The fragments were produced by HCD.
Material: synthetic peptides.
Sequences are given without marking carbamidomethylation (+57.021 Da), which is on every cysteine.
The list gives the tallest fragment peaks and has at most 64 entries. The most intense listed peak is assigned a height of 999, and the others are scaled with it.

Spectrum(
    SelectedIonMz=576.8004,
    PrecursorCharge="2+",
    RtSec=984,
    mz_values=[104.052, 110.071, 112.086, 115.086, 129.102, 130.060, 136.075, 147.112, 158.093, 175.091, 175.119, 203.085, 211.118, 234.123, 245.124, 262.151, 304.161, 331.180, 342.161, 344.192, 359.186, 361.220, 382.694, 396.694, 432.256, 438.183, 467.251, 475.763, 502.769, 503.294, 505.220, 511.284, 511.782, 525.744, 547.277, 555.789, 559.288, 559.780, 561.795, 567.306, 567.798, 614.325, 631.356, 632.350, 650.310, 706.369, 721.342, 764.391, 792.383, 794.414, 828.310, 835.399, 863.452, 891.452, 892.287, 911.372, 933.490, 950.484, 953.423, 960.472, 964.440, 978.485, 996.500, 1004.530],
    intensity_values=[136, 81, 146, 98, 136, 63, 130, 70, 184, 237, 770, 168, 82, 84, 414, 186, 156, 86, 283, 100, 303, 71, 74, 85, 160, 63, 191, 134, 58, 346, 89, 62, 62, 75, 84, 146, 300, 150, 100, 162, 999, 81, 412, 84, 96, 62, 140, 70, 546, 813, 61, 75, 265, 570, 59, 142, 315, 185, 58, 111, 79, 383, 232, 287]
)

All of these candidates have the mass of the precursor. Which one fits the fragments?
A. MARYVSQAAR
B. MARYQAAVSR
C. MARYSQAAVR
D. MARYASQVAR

The answer is MARYQAAVSR, option B. b and y ions matched: 8 for A, 17 for B, 8 for C and 8 for D.

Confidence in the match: almost certain
Annotation: y1 (175.12) | y2 (262.15) | y3 (361.22) | y4 (432.26) | y5 (503.29) | y6 (631.36) | y7 (794.41) | y8(2+) (475.76) | y9(2+) (511.28) | b2 (203.09) | b3 (359.19) | b5 (650.31) | b6 (721.34) | b7 (792.38) | b7(2+) (396.69) | b8 (891.45) | b9 (978.49) | y1-17 (158.09) | y2-17 (245.12) | y3-17 (344.19) | y6-17 (614.33) | y8-17 (933.49) | y8-17(2+) (467.25) | y9-17 (1004.53) | y9-17(2+) (502.77) | b3-17 (342.16) | b4-17 (505.22) | b9-18 (960.47) | a2 (175.09) | a7 (764.39) | a8 (863.45) | a9 (950.48) | parent-18(2+) (567.80) | Imm-M (104.05) | Imm-R-17 (112.09) | Imm-Y (136.08) | y9(2+) iso1 (511.78)